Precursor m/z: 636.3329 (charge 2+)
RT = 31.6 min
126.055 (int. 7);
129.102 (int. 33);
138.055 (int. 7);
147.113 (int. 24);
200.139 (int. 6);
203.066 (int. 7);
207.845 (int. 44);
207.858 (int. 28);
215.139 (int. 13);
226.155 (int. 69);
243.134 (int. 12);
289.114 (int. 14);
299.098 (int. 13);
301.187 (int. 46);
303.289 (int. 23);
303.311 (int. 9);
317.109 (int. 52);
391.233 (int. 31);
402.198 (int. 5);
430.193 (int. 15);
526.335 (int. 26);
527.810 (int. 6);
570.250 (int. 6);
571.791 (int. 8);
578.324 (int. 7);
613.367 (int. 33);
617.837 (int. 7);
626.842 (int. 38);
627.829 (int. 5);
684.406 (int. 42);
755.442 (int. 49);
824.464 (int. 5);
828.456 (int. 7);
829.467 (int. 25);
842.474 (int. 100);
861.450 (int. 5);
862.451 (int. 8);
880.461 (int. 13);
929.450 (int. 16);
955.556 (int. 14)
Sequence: DSNLSAASPKPGK
Certainty: high
Chemical formula: C53H90N16O20
Calculated monoisotopic mass: 1270.6517 Da
Precursor error: -0.4 ppm
Explained intensity: 63%
Bonds covered: 9 of 12
Taxon: Mus musculus
Measured neutral mass: 1270.651 Da
Ion assignments:
126.055 (int. 7) <none>;
129.102 (int. 33) <y1-H2O>;
138.055 (int. 7) <none>;
147.113 (int. 24) <y1>;
200.139 (int. 6) <none>;
203.066 (int. 7) <b2>;
207.845 (int. 44) <none>;
207.858 (int. 28) <none>;
215.139 (int. 13) <none>;
226.155 (int. 69) <int. PK>;
243.134 (int. 12) <none>;
289.114 (int. 14) <a3>;
299.098 (int. 13) <b3-H2O>;
301.187 (int. 46) <y3>;
303.289 (int. 23) <none>;
303.311 (int. 9) <none>;
317.109 (int. 52) <b3>;
391.233 (int. 31) <none>;
402.198 (int. 5) <a4>;
430.193 (int. 15) <b4>;
526.335 (int. 26) <y5>;
527.810 (int. 6) <none>;
570.250 (int. 6) <b6-H2O>;
571.791 (int. 8) <none>;
578.324 (int. 7) <none>;
613.367 (int. 33) <y6>;
617.837 (int. 7) <none>;
626.842 (int. 38) <none>;
627.829 (int. 5) <none>;
684.406 (int. 42) <y7>;
755.442 (int. 49) <y8>;
824.464 (int. 5) <y9-H2O>;
828.456 (int. 7) <none>;
829.467 (int. 25) <none>;
842.474 (int. 100) <y9>;
861.450 (int. 5) <none>;
862.451 (int. 8) <none>;
880.461 (int. 13) <none>;
929.450 (int. 16) <none>;
955.556 (int. 14) <y10>

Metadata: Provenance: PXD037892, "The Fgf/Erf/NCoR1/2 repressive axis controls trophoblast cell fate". The sample originates from Mus musculus. Experimental condition: strain: TSGFP trophoblast stem cell line; material: trophoblast stem cells; genotype: Tbl1x-3xFlag overexpression; treatment: PD0325901; dose: 3 µM; extract: anti-FLAG co-immunoprecipitation of nuclear extract, on-bead digest; method: Q Exactive HF. Enzyme: trypsin. Fragmentation was done with HCD.